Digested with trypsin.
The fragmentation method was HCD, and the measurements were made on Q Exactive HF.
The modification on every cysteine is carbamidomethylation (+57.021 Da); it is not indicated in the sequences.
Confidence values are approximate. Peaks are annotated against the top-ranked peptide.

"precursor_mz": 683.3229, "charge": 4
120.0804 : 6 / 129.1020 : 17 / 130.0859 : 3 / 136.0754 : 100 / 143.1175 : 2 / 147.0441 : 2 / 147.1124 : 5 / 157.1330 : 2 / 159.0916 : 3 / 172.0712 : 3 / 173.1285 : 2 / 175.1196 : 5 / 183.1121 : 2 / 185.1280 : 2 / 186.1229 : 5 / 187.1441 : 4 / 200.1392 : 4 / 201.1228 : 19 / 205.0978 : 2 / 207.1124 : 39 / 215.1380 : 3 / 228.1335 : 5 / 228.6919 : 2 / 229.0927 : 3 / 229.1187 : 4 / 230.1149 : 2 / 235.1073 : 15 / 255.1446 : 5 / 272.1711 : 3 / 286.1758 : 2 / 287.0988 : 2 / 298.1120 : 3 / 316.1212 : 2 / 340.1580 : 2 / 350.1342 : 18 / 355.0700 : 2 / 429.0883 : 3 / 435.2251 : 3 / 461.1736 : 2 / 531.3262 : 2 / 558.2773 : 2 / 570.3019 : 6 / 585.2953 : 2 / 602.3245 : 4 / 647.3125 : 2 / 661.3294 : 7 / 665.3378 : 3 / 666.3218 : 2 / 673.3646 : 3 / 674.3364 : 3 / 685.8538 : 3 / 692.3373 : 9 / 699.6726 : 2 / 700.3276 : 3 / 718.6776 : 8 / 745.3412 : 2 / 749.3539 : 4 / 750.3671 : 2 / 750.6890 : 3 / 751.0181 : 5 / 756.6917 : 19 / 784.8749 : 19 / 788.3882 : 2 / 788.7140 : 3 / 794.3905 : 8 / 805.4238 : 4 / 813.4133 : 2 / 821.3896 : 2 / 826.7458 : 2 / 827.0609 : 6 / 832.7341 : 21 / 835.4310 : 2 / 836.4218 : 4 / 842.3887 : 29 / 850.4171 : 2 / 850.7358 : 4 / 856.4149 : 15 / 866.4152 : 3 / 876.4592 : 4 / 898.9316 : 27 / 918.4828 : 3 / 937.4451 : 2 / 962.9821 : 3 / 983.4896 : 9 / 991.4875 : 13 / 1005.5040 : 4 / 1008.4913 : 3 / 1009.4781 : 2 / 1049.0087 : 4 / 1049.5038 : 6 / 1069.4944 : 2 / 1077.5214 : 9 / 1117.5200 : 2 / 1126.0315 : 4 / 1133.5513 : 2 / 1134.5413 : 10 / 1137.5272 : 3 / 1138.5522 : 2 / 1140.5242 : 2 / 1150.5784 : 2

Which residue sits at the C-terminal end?
Arginine, written R.

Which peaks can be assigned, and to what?
175.1196 (y1 +R), 272.1711 (y2 +P), 186.1229 (y3++ +V), 602.3245 (y6 +GSS), 673.3646 (y7 +A), 836.4218 (y8 +Y), 983.4896 (y9 +F), 570.3019 (y10++ +R), 749.3539 (y13++ +END), 784.8749 (y14++ +A), 842.3887 (y15++ +D), 898.9316 (y16++ +I), 962.9821 (y17++ +K), 991.4875 (y18++ +G), 661.3294 (y18+++), 1049.0087 (y19++ +D), 699.6726 (y19+++), 1077.5214 (y20++ +G), 718.6776 (y20+++), 1134.5413 (y21++ +N), 756.6917 (y21+++), 794.3905 (y22+++ +I), 832.7341 (y23+++ +D), 856.4149 (y24+++ +A), 235.1073 (b2 +YA), 350.1342 (b3 +D), 255.1446 (y2-NH3), 585.2953 (y6-NH3), 1126.0315 (y21-NH3++), 207.1124 (a2), 172.0712 (int. NG), 200.1392 (int. IN-CO), 201.1228 (int. DI-CO), 228.1335 (int. IN), 229.1187 (int. DI), 287.0988 (int. NGD), 120.0804 (F immonium), 136.0754 (Y immonium), 1049.5038 (y19++ isotope)

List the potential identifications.
  YADINGDGKIDAENDRFYAGSSVPR [99%]